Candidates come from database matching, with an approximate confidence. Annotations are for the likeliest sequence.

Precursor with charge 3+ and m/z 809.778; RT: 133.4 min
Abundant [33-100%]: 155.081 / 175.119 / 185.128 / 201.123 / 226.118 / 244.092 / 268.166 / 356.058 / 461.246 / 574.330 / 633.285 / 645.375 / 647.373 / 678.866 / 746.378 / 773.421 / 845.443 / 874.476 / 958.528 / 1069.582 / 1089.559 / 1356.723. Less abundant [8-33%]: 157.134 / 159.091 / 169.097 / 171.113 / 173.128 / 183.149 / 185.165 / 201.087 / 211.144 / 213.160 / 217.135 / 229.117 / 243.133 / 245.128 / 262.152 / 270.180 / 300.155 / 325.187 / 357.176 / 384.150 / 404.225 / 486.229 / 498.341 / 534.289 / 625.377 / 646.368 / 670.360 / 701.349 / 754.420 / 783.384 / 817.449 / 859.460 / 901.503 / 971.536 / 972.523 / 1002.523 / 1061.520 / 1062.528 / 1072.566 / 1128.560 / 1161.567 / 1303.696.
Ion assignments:
ion	m/z
y1 +R	175.119
y2 +S	262.152
y4 +AA	404.225
y5 +G	461.246
y6 +L	574.330
y7 +A	645.375
y8 +Q	773.421
y9 +T	874.476
y10 +Q	1002.523
y11 +S	1089.559
y14 +PGL	1356.723
y14 2+	678.866
b2 +IG	171.113
b4 +GE	357.176
b5 +E	486.229
b6 +F	633.285
b7 +L	746.378
b8 +I	859.460
b9 +V	958.528
y2-NH3	245.128
y14-NH3 2+	670.360
int PG	155.081
int AL-CO	157.134
int LS-CO	173.128
int LP-CO	183.149
int AL	185.128
int IV-CO	185.165
int LS	201.123
int LP	211.144
int IV	213.160
int GGE	244.092
int LPG	268.166
Proposed peptide: IGGEEFLIVLPGLSQTQALGAASR (0.99)
Mods: none
Chemical formula: C108H179N29O34
Monoisotopic mass: 2426.3169 Da
Intensity explained: 62%
Bond coverage: 18 of 23
Species: Ruegeria pomeroyi
Observed mass: 2426.312 Da
Residues the ladder does not order: I1-G2, G3-E4, P11-L13

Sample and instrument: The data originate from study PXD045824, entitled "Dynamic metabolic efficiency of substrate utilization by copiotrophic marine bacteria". The study's record names Alteromonas macleodii and Ruegeria pomeroyi DSS-3. Experimental condition: strain: DSS-3; material: cells; medium: acetate. The digest was prepared with trypsin. Note that the instrument was Orbitrap Fusion.